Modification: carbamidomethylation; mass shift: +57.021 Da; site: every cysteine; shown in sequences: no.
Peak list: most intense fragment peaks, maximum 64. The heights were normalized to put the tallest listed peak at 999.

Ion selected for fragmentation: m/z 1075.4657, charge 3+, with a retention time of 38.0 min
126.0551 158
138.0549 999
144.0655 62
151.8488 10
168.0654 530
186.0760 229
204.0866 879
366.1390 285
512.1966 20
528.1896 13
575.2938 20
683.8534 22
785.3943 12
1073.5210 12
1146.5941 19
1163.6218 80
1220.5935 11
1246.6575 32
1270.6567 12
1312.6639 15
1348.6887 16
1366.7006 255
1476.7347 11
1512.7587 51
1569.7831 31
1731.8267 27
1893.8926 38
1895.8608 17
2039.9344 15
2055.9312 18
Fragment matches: none
Ranking: unassigned
Neutral mass: 3223.375 Da

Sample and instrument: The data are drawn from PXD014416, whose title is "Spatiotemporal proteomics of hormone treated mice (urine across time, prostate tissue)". Sample from Mus musculus. Sample conditions: material: prostate; treatment: untreated; time: 8 weeks. The digest was prepared with trypsin. Fragment spectra were generated by HCD and measured on Q Exactive.